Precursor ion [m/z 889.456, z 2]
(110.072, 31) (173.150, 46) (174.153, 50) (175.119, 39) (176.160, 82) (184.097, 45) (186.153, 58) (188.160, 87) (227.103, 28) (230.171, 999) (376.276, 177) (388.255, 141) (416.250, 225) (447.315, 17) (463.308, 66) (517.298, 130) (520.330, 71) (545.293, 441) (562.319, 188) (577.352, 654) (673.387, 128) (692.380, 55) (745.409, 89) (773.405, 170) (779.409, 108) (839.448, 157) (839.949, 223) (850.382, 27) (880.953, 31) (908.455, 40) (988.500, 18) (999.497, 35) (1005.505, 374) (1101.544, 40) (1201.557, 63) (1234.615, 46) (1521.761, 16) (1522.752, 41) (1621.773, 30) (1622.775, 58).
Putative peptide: (+229.16)-WEK(+100.02)PESDGGSK(+229.16), 0.90
Mods: a TMT 6/10/11-plex tag on the N-terminus, succinylation on K3 and a TMT 6/10/11-plex tag on K11 | Monoisotopic mass: 1776.8936 Da | Protein match: Titin (Ttn, A2ASS6) | Position in protein: 27105-27115 | Organism: Mus musculus | Neutral mass: 1776.897 Da | Order taken from the database: none
Matched peaks: y1 = 376.276, y2 = 463.308, y3 = 520.330, y4 = 577.352, y5 = 692.380, y6 = 779.409, y7 = 908.455, y8 = 1005.505, b1 = 416.250, b2 = 545.293, b3 = 773.405, b5 = 999.497, b7 = 1201.557, a1 = 388.255, a2 = 517.298, a3 = 745.409, internal-PE = 227.103, intact tag = 230.171

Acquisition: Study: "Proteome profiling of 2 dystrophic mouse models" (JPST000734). Source species: Mus musculus. Recorded for this sample: strain: C57BL/6 background; material: tibialis anterior muscle; health: mixed: healthy and Duchenne muscular dystrophy models; multiplexed genotypes: wild type, mdx, mdx52 (3 mice each); fraction: IEF fraction 18. Cleavage enzyme: trypsin. How were the spectra acquired? On Q Exactive, using HCD.